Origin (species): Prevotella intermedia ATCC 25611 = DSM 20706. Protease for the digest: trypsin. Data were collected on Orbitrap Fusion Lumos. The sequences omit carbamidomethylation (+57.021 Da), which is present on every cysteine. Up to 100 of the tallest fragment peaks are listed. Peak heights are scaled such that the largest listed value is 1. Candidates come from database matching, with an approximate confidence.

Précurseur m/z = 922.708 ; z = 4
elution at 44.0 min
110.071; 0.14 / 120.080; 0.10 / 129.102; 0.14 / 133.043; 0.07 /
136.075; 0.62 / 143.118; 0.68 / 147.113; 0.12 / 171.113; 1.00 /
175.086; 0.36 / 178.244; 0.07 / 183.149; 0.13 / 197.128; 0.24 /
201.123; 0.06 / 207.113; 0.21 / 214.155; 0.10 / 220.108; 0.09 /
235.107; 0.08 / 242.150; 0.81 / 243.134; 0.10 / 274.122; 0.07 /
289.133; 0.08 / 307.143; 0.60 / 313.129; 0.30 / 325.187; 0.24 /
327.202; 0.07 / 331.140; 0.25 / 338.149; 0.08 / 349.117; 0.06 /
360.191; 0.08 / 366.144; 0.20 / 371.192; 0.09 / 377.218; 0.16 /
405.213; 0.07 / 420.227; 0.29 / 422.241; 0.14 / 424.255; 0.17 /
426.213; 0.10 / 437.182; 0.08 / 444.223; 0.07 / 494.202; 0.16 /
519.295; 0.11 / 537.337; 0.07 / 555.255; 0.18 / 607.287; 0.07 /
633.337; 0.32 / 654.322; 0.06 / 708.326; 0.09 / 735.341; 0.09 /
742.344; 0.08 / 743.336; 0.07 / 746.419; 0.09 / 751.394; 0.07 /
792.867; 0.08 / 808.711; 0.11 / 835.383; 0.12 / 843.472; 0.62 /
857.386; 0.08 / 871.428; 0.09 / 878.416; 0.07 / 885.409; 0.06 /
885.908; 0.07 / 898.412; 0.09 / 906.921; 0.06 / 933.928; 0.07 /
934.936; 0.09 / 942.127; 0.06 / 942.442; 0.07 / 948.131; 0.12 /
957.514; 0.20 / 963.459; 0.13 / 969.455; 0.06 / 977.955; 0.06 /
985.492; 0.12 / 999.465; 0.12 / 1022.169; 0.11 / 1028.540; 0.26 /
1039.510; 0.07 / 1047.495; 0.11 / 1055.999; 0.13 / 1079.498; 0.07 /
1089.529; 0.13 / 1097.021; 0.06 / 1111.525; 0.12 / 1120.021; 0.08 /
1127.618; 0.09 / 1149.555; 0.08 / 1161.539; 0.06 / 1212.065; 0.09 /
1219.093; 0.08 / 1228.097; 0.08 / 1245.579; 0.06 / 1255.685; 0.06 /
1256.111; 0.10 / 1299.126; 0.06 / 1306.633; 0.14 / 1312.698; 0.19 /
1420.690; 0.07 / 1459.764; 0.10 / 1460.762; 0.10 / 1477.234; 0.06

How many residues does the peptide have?
It has 34 residues.

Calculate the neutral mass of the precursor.
Take the m/z, subtract 1.00728, multiply what remains by 4, and you get 3686.803 Da.

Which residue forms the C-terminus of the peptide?
Lysine, symbol K.

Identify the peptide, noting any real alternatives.
GLAYW(ox)QIEVTGPNHDLHSGHFGGAVANPINVLCK
Confidence in the match: probable, 90%

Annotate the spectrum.
y1 = 147.113, y2 = 307.143, y3 = 420.227, y4 = 519.295, y5 = 633.337, y6 = 746.419, y7 = 843.472, y7²⁺ = 422.241, y8 = 957.514, y9 = 1028.540, y10 = 1127.618, y12 = 1255.685, y13 = 1312.698, y14 = 1459.764, y24²⁺ = 1256.111, y25²⁺ = 1306.633, y25³⁺ = 871.428, y27²⁺ = 1420.690, y28²⁺ = 1477.234, y31³⁺ = 1149.555, b2 = 171.113, b3 = 242.150, b4 = 405.213, b5 = 607.287, b6 = 735.341, b23²⁺ = 1245.579, y1-H2O = 129.102, y2-H2O = 289.133, y23-NH3²⁺ = 1219.093, a2 = 143.118, a3 = 214.155, a4 = 377.218, VT internal = 201.123, AY-CO internal = 207.113, AY internal = 235.107, IE internal = 243.134, LC internal = 274.122, NPI internal = 325.187, INV internal = 327.202, W(ox)Q internal = 331.140, YW(ox)-CO internal = 338.149, YW(ox) internal = 366.144, QIE internal = 371.192, PINV internal = 424.255, AYW(ox) internal = 437.182, W(ox)QI internal = 444.223, YW(ox)Q internal = 494.202, PINVL internal = 537.337, immonium H = 110.071, immonium F = 120.080, immonium C(cam) = 133.043, immonium Y = 136.075, y14 iso1 = 1460.762

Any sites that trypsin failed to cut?
None were missed.

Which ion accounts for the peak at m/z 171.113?
The signal at m/z 171.113 corresponds to b2, namely the first 2 residues (GL), charge 1+.

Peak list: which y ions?
y1, y2, y3, y4, y5, y6, y7, y8, y9, y10, y12, y13, y14, y24, y25, y27, y28 and y31.

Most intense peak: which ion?
m/z 171.113 = b2; the first 2 residues (GL), charge 1+.